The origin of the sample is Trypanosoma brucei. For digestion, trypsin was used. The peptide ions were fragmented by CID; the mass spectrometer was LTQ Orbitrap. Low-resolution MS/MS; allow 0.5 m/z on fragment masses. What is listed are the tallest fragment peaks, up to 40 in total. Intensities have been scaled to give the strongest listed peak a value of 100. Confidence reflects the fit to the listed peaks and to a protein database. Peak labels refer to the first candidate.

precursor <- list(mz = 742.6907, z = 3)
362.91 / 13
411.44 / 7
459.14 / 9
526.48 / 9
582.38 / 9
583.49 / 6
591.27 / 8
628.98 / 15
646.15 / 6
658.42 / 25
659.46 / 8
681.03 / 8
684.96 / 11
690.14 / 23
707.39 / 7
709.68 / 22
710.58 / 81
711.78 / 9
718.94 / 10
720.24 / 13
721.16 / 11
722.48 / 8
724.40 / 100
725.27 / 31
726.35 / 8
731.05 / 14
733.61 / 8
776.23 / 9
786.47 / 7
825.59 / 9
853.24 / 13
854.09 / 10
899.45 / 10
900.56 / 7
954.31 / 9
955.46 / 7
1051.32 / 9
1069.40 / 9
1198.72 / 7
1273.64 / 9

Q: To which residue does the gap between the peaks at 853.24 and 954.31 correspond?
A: gap=101.07; residue=threonine (T); residue mass=101.05

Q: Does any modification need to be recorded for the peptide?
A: None.

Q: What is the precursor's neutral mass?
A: 2225.050 Da, from (m/z − 1.00728) × 3.

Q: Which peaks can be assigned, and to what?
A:
724.40	y6
725.27	y6 isotope
658.42	b6
362.91	y6^2+
853.24	y7
899.45	b9
954.31	y8
1069.40	y9
1051.32	y9-H2O
659.46	b6 isotope
707.39	y6-NH3
900.56	b9 isotope
955.46	y8 isotope
786.47	b8
1198.72	y10

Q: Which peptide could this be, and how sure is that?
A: MKELGVGAIEEDTEPTDTYK
Chance of being right: 99%